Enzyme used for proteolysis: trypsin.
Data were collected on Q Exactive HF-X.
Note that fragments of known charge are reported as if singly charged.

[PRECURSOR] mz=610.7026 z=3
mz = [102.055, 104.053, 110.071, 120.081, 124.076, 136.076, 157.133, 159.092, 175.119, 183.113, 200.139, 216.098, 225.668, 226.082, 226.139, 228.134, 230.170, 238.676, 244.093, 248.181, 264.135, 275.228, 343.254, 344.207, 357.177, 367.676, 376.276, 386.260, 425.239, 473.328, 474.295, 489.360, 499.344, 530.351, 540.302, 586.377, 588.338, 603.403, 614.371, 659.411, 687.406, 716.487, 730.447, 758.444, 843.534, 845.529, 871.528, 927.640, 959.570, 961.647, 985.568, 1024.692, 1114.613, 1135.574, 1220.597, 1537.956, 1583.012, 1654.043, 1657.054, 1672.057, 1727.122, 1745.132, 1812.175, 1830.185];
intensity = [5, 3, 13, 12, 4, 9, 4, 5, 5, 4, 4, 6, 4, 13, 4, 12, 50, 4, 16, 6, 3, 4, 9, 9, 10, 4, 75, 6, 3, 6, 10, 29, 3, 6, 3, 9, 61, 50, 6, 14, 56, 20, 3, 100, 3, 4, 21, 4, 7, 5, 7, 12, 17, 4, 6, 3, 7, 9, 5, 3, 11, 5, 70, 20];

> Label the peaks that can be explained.
758.444: b5+, 376.276: y1+, 588.338: b3+, 687.406: b4+, 230.170: intact tag, 603.403: y3+, 489.360: y2+, 871.528: b6+, 716.487: y4+, 1114.613: b8+, 244.093: int(NE), 659.411: a4+, 226.082: int(NE-H2O), 228.134: int(IN), 474.295: b2+, 357.177: int(INE), 343.254: b1+, 586.377: y3-NH3+, 959.570: y6+, 985.568: b7+, 216.098: int(NE-CO), 102.055: imm E, 200.139: int(IN-CO), 845.529: y5+, 104.053: imm M, 730.447: a5+, 843.534: a6+

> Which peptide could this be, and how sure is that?
(tmt)-LMNVAINELNIK(tmt), 99%

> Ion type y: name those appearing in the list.
y1, y2, y3, y4, y5 and y6.

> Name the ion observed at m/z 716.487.
The signal at m/z 716.487 is annotated y4+: the last 4 residues (LNIK), charge 1+.

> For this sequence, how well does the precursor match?
From the calculated m/z, 610.7023, an error of +0.5 ppm follows.

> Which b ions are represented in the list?
b1, b2, b3, b4, b5, b6, b7 and b8.